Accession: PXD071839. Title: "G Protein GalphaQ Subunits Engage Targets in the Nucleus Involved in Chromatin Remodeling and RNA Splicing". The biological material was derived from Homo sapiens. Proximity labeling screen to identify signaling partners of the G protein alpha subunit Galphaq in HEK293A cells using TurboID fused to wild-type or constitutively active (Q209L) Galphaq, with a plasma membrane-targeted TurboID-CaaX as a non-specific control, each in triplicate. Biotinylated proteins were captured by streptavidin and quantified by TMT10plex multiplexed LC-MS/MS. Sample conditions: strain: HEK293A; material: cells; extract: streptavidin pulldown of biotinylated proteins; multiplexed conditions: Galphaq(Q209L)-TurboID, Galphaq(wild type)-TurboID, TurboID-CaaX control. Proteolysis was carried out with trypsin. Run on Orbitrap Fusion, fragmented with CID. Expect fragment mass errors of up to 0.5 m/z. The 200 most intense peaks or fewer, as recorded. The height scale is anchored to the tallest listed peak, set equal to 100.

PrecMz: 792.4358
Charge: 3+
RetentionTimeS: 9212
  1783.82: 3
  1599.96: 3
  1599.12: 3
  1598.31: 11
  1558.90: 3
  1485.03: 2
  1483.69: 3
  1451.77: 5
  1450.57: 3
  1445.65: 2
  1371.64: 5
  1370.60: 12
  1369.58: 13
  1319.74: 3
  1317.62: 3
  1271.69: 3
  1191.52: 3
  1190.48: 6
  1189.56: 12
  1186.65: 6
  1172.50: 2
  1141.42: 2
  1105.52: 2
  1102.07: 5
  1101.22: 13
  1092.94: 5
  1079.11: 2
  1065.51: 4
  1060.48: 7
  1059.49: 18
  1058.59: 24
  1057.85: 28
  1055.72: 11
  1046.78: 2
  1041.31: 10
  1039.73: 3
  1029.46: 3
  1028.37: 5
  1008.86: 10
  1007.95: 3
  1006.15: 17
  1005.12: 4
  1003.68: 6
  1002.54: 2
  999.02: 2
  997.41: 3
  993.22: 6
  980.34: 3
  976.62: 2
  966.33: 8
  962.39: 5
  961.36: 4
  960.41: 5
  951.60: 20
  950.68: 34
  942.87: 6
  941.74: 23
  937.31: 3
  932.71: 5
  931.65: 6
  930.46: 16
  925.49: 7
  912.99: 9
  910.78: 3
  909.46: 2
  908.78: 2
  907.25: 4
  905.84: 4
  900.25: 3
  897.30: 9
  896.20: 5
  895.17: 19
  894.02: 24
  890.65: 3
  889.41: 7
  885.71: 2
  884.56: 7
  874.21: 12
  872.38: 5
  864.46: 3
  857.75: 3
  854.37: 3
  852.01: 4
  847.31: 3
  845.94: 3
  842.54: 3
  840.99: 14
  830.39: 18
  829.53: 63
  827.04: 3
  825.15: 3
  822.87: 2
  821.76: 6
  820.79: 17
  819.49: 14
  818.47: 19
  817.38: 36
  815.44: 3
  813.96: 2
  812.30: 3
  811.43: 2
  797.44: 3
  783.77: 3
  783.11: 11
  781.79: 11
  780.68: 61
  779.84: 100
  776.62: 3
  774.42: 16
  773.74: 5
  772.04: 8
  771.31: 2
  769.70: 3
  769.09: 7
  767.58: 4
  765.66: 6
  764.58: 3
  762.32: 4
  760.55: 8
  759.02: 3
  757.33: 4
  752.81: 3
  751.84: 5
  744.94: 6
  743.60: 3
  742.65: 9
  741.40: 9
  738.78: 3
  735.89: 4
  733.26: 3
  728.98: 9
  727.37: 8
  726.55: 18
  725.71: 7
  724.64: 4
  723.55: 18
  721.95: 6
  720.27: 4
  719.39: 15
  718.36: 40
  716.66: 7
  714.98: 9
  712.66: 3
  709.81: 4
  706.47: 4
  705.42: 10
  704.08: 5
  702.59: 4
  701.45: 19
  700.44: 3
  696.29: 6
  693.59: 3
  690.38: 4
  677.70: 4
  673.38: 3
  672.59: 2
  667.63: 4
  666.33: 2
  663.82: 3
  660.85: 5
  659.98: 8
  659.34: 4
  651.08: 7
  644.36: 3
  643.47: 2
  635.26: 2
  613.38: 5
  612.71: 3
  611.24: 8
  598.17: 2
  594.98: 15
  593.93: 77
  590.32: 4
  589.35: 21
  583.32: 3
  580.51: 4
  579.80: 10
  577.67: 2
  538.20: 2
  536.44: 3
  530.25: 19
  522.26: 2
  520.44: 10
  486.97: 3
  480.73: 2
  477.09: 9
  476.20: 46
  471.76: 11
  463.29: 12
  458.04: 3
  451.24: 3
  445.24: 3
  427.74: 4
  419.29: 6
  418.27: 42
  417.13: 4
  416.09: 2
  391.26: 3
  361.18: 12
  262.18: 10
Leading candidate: [+304.2071]-LPPEIANFMQLVELDVSR, 0.99
Molecular formula: C101[13C]7H176N24[15N]2O31S; Calculated mass: 2374.2891 Da; Backbone bonds with an ion: 13 of 17; Protein match: Leucine-rich repeat-containing protein 1 (LRRC1, Q9BTT6); Position in protein: 74-91; Organism: Homo sapiens; Residues whose order the peaks leave open: P2-E4, I5-A6, N7-F8
Annotation: y2+ (262.18), y3+ (361.18), b1+ (418.27), b1+ isotope (419.29), b6++ (463.29), y4+ (476.20), y4+ isotope (477.09), y9++ (530.25), y5+ (589.35), y5+ isotope (590.32), b8++ (593.93), y6+ (718.36), y6+ isotope (719.39), b10++ (723.55), b4+ (741.40), b11++ (779.84), y7+ (817.38), y7+ isotope (818.47), b12++ (829.53), b13++ (894.02), b6+ (925.49), y8+ (930.46), y8+ isotope (931.65), b14-H2O++ (941.74), b14++ (950.68), b16++ (1057.85), y9+ (1058.59), y9+ isotope (1059.49), b17++ (1101.22), b8+ (1186.65), y10+ (1189.56), y10+ isotope (1190.48), b9+ (1317.62), b11+ (1558.90)